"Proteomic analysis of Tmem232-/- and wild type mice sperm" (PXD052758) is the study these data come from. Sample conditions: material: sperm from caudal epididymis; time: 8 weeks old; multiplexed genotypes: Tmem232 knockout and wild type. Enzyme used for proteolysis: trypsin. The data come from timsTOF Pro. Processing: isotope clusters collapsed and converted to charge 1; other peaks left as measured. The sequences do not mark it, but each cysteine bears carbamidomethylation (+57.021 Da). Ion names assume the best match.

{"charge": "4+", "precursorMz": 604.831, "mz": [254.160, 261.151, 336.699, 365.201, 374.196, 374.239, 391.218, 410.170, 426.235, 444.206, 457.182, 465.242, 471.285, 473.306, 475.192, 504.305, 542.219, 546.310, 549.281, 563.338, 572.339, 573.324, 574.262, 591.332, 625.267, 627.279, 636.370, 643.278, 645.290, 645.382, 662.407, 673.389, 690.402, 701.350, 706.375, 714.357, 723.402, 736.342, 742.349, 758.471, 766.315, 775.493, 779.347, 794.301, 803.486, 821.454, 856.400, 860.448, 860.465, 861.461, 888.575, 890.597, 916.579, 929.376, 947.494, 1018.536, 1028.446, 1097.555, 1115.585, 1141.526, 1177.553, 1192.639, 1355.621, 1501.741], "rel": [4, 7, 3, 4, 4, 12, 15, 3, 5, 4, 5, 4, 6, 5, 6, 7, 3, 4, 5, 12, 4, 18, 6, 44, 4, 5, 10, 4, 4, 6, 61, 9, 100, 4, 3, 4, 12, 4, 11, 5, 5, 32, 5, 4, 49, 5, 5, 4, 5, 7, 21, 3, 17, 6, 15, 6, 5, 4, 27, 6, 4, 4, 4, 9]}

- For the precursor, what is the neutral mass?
  2415.295 Da. Working: subtract the proton mass 1.00728 from the m/z, then multiply by 4.

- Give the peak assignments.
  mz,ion
261.151,y2
374.239,y3
473.306,y4
636.370,y5
723.402,y6
860.465,y7
947.494,y8
1018.536,y9
1115.585,y10
701.350,y13^2
254.160,b2
391.218,b3
504.305,b4
591.332,b5
690.402,b6
803.486,b7
916.579,b8
706.375,y6-NH3
465.242,y8-H2O^2
1097.555,y10-H2O
549.281,y10-H2O^2
742.349,y14-NH3^2
374.196,b3-NH3
573.324,b5-H2O
673.389,b6-NH3
336.699,b6-H2O^2
563.338,a5
662.407,a6
775.493,a7
888.575,a8
475.192,int. SHSY
643.278,int. PASHSY

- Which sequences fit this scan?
  RPHLSVILVGDNPASHSYVLNK (near certain, 99%)

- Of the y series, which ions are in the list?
  y2, y3, y4, y5, y6, y7, y8, y9, y10 and y13.